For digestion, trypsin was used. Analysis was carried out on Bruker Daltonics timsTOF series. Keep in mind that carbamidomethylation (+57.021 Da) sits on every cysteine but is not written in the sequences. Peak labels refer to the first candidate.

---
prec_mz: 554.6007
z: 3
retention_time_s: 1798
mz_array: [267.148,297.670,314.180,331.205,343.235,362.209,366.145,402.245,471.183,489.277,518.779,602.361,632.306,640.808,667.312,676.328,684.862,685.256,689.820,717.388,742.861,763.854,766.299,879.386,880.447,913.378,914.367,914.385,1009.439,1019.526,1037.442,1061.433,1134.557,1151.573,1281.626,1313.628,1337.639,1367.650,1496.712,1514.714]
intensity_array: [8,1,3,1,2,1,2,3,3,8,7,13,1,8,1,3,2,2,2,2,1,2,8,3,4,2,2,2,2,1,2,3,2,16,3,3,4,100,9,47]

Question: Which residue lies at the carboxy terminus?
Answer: Arginine, symbol R.

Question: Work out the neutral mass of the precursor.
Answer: The expression (m/z − 1.00728) × 3 evaluates to 1660.780 Da.

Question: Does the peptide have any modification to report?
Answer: No modification to report.

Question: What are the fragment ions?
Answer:
331.205: y3 +VGR
402.245: y4 +A
489.277: y5 +S
602.361: y6 +L
717.388: y7 +D
880.447: y8 +Y
518.779: y9++ +R
1151.573: y10 +D
640.808: y11++ +E
1367.650: y12 +S
1514.714: y13 +F
314.180: y3-NH3
1019.526: y9-NH3
1134.557: y10-NH3
632.306: y11-NH3++
1496.712: y13-H2O
267.148: a2

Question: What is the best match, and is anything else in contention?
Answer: FFSEDRYDLSAVGR
Conf.: 99%
Not ruled out: none

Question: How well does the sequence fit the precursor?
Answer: The error is -2.6 ppm, given a calculated m/z of 554.6021.

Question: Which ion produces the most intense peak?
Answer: The identity of the m/z 1367.650 peak is y12: the last 12 residues (SEDRYDLSAVGR), charge 1+.

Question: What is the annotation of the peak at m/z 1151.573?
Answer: mz=1151.573; ion=y10; description=the last 10 residues (DRYDLSAVGR), charge 1+